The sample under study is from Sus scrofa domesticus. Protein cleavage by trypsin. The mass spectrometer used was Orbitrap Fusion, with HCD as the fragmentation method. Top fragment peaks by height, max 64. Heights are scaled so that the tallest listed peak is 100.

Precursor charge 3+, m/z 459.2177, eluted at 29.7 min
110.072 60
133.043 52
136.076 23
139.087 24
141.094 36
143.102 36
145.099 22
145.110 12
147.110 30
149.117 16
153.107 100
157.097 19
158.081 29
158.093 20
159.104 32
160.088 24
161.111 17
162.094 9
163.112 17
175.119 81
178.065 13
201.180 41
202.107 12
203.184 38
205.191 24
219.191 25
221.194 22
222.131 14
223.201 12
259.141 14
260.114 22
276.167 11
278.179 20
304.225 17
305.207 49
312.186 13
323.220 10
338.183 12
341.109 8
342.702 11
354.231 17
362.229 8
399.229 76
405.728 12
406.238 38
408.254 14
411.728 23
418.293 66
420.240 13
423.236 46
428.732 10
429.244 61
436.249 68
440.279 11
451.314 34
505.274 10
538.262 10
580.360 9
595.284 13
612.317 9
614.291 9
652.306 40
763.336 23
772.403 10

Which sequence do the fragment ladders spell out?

The precursor, m/z 459.2177 with charge state 3+, has neutral mass 1374.631 Da.

y series from the C-terminal end, starting value H2O + H+ (19.018):
y1 175.119: +156.101 = R
y2 276.167: +101.048 = T
y3 423.236: +147.069 = F
y4 538.262: +115.026 = D
y5 595.284: +57.022 = G
y6 652.306: +57.022 = G
Last y ion to MH+: 723.33 = an unresolved gap

Sequence with mass gaps: (723.33 Da)GGDFTR.

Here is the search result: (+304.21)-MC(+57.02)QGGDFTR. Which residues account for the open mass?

723.33 = (+304.21)-MC(+57.02)Q (calculated 723.335)
Peptide mass: 1374.633 Da (calculated).

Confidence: 99%
Peak assignments:
133.043	Imm-C(cam)
158.093	y1-NH3
175.119	y1
259.141	y2-NH3
276.167	y2
408.254	a1
423.236	y3
436.249	b1
538.262	y4
595.284	y5
652.306	y6
763.336	y7-NH3